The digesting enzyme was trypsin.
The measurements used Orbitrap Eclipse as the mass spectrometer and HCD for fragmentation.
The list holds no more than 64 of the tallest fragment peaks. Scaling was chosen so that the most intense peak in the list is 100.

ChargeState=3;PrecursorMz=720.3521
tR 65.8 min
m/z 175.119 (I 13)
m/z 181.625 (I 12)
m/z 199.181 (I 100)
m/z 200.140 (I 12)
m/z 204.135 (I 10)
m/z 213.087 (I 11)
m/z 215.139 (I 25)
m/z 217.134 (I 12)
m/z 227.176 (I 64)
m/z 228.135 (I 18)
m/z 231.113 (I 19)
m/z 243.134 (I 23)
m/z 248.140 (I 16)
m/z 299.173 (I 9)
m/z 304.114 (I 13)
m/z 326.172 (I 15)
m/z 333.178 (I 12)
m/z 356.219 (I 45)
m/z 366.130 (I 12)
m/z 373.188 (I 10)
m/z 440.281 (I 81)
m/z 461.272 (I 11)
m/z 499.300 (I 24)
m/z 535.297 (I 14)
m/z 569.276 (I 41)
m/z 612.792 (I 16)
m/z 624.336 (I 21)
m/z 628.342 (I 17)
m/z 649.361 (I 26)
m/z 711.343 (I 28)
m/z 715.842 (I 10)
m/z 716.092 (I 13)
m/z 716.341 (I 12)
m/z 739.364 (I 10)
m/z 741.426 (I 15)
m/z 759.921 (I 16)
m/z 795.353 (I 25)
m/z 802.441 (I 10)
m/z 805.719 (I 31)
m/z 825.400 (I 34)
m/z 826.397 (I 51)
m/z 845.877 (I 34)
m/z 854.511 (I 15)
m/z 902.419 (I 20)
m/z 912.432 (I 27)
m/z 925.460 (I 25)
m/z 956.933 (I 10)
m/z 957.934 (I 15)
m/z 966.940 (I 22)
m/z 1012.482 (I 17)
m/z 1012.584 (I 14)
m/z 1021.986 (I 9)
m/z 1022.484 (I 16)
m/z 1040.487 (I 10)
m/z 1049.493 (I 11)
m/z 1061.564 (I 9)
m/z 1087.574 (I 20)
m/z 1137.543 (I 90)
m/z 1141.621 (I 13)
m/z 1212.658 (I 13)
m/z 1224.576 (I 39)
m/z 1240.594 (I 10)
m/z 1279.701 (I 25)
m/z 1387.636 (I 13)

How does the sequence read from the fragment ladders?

For the precursor at m/z 720.3521 in charge state 3+, the neutral mass is 2158.034 Da.

Beginning at water plus a proton (19.018), read the y ions from the C-terminus:
y2 204.135: +185.117 = maybe G + K; order not shown
y3 333.178: +129.043 = E
y4 461.272: +128.094 = K
y5 624.336: +163.064 = Y
y6 739.364: +115.028 = D
y7 826.397: +87.033 = S
y8 925.460: +99.063 = V
y9 1040.487: +115.027 = D
y10 1137.543: +97.056 = P
y11 1224.576: +87.033 = S
y12 1387.636: +163.060 = Y
What is left from the last y ion to MH+: 771.41 = a gap, left open

b series (read from the N-terminus; start 1.007, a proton):
b2 227.176: +226.169 = maybe L/I + L/I
b3 356.219: +129.043 = E

b 356.219 plus y 1387.636 differs from the neutral mass plus two protons by 416.19 = a gap, left open

Partial sequence: {226.169}E{416.19}YSPDVSDYKE{185.117}.

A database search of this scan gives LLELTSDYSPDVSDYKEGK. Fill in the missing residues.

226.169 Da is LL, whose residues add up to 226.168.
416.19 Da is LTSD, whose residues add up to 416.191.
185.117 Da is GK, whose residues add up to 185.116.
Calculated mass 2158.032 Da; observed 2158.034 Da.

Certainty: 0.99
Fragment matches: a2 at 199.181, y10 at 1137.543, b2 at 227.176, y7 at 826.397, b3 at 356.219, y10++ at 569.276, y11 at 1224.576, y15++ at 845.877, internal LT at 215.139, y14++ at 795.353, y8 at 925.460, internal LE at 243.134, y17++ at 966.940, y5 at 624.336, y16++ at 902.419, y11++ at 612.792, y17-H2O++ at 957.934, y12 at 1387.636, internal TSD at 304.114, internal SDY at 366.130, y3 at 333.178, internal PD at 213.087, y4 at 461.272, y9 at 1040.487, y2 at 204.135, y6 at 739.364